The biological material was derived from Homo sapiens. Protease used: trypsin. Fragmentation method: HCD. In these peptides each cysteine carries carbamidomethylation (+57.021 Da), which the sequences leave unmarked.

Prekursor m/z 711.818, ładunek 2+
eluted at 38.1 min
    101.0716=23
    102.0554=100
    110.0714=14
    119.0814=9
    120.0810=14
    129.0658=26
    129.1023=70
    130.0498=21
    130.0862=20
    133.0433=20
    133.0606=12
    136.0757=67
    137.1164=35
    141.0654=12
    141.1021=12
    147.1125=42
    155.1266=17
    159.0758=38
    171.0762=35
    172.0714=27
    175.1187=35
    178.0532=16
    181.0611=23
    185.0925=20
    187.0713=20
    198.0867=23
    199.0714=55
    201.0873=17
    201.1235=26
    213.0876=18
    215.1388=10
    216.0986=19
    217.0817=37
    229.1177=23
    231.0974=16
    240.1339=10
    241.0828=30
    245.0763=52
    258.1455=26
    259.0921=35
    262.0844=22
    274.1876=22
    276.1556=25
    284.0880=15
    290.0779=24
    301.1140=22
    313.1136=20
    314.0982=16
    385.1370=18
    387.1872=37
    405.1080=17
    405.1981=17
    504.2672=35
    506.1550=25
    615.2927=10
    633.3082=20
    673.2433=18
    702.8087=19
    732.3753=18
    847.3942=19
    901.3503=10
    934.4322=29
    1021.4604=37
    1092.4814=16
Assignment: QSN[Deamidated]ASSDVEVEEK
Match confidence: confident, 98%
Modifications: deamidation on N3
Share of listed intensity explained: 44%
Bonds covered: 10 of 12
Species: Homo sapiens
Order not fixed by the main ion series: Q1-S2, N3-A4
Assignments:
101.0716  a1
102.0554  immonium E
129.1023  y1-H2O
130.0862  y1-NH3
147.1125  y1
198.0867  b2-H2O
199.0714  b2-NH3
216.0986  b2
258.1455  y2-H2O
276.1556  y2
313.1136  b3-H2O
314.0982  b3-NH3
385.1370  b4-NH3
387.1872  y3-H2O
405.1981  y3
504.2672  y4
615.2927  y5-H2O
633.3082  y5
673.2433  b7-H2O
702.8087  p-H2O^2
732.3753  y6
847.3942  y7
901.3503  b9-H2O
934.4322  y8
1021.4604  y9